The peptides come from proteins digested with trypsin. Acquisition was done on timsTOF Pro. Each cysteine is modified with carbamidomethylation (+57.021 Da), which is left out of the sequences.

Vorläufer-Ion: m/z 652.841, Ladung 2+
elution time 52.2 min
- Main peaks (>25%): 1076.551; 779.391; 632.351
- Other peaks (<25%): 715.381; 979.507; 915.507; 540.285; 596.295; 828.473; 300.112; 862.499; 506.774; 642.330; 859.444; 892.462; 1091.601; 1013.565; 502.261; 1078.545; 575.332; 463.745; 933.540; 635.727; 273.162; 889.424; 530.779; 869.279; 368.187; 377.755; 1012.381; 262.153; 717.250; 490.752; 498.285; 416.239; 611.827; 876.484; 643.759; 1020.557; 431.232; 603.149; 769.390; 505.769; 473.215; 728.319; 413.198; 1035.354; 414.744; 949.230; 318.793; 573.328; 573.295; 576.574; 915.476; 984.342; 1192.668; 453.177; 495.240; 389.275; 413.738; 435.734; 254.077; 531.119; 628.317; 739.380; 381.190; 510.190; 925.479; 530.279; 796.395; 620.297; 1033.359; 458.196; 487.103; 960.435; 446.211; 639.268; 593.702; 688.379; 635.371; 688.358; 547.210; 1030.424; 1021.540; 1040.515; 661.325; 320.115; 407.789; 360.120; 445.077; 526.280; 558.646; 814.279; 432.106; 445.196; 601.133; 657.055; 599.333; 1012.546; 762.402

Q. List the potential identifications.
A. IDPSIM[Oxidation]GGMIVR
ID confidence: confident

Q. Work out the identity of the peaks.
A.
m/z 1076.551: y10
m/z 779.391: y7
m/z 632.351: y6
m/z 979.507: y9
m/z 915.507: y9-CH4SO
m/z 596.295: y11²⁺
m/z 828.473: y8-CH4SO
m/z 892.462: y8
m/z 575.332: y5
m/z 413.198: b4
m/z 530.279: y10-NH3²⁺
m/z 526.280: b5

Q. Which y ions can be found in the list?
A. y5, y6, y7, y8, y9, y10 and y11.

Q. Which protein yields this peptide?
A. ATP synthase peripheral stalk subunit OSCP, mitochondrial (ATP5PO, P13621), residues 177 to 188.

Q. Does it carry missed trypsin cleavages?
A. Missed sites: 0.